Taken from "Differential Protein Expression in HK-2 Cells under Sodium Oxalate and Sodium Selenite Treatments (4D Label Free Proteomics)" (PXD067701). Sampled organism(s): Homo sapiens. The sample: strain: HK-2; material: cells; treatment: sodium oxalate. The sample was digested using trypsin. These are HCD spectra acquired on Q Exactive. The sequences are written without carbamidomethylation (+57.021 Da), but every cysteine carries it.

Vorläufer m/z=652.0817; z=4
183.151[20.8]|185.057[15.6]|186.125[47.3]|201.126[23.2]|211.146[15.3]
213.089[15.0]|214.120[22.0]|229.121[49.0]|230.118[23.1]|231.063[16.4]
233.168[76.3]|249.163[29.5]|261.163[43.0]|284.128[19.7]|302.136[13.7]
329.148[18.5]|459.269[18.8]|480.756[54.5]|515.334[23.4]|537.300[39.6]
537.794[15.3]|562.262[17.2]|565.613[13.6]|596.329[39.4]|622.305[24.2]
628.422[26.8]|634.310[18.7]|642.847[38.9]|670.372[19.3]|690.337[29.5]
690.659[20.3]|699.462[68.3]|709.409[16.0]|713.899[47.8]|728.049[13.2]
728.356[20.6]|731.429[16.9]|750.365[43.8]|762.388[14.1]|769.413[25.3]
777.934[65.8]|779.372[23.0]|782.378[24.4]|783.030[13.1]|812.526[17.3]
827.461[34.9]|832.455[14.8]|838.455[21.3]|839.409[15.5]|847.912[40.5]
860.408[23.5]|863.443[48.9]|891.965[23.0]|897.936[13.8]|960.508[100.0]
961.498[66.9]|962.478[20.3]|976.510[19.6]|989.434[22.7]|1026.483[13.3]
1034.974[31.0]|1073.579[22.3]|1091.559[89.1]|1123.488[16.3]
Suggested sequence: LFYLSGMVHGEYQNQEIHNLGR [probable, 90%]
Mods: none
Molecular formula: C116H173N33O34S
Theoretical neutral mass: 2604.2543 Da
Mass error: +16.6 ppm
Matched intensity: 23%
Backbone bonds with an ion: 8 of 21
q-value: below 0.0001
Species: Homo sapiens
Observed mass: 2604.298 Da
Order not shown by the fragments: L1-F2, Y3-L4, S5-V8, G10-Q15, N19-R22
Matched peaks: y4 at 459.269, y5 at 596.329, y6 at 709.409, y7 at 838.455, y13^2 at 779.372, y14^2 at 847.912, y14^3 at 565.613, y18^2 at 1034.974, y18^3 at 690.337, y20^3 at 782.378, b2 at 261.163, b4 at 537.300, y18-NH3^2 at 1026.483, a2 at 233.168